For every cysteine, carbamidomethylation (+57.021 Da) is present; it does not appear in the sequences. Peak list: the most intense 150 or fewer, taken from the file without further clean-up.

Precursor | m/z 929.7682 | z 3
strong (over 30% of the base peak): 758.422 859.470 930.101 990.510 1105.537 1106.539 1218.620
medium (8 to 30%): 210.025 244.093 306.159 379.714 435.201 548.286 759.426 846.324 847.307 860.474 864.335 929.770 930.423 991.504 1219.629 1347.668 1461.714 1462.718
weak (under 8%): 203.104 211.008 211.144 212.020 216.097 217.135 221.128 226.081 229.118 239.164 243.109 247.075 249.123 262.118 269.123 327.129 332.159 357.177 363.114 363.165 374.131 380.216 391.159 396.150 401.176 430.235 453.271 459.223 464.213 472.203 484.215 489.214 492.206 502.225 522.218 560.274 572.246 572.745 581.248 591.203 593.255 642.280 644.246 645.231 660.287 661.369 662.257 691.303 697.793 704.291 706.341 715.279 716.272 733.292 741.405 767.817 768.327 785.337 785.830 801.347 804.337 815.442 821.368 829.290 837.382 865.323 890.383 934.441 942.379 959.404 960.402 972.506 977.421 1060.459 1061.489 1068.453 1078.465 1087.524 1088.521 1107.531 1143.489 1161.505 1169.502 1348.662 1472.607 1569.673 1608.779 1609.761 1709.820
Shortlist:
1. ASQNTCAMLTTFNEIDMTPLIEMR (99%)
PTMs: only the fixed ones | Chemical formula: C116H191N31O40S4 | Calculated mass: 2786.2747 Da | Precursor mass error: +2.9 ppm | Cleavages seen: 19 of 23 | Neutral mass: 2786.283 Da
Fragment ions:
306.16	y2
435.20	y3
548.29	y4
661.37	y5
758.42	y6
379.71	y6++
859.47	y7
430.24	y7++
990.51	y8
1105.54	y9
1218.62	y10
1347.67	y11
1461.71	y12
1608.78	y13
1709.82	y14
401.18	b4
502.23	b5
662.26	b6
733.29	b7
864.34	b8
977.42	b9
1078.47	b10
1569.67	b14
972.51	y8-H2O
1087.52	y9-H2O
269.12	b3-H2O
484.22	b5-H2O
644.25	b6-H2O
645.23	b6-NH3
715.28	b7-H2O
716.27	b7-NH3
846.32	b8-H2O
847.31	b8-NH3
959.40	b9-H2O
1060.46	b10-H2O
1161.51	b11-H2O
929.77	precursor+++
203.10	TT internal
211.14	PL internal
216.10	SQ internal
221.13	TF-CO internal
226.08	NE-H2O internal
229.12	ID internal
243.11	QN internal
244.09	NE internal
247.08	DM internal
249.12	TF internal
262.12	FN internal
357.18	NEI internal
363.11	CAM internal
363.17	TFN internal
391.16	FNE internal
453.27	PLIE internal
464.21	TTFN internal
472.20	NEID internal
492.21	TFNE internal
380.22	y6++ 13C
759.43	y6 13C
860.47	y7 13C
930.10	precursor+++ 13C
960.40	b9-H2O 13C
1088.52	y9-H2O 13C
1106.54	y9 13C
1219.63	y10 13C
1348.66	y11 13C
1462.72	y12 13C

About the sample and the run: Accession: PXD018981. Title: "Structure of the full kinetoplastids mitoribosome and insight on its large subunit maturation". The study covers Leishmania tarentolae and Trypanosoma cruzi cruzi. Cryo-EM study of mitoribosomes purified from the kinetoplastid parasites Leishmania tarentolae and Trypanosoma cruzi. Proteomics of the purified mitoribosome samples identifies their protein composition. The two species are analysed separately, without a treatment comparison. The sample was digested using trypsin. Instrument: Q Exactive.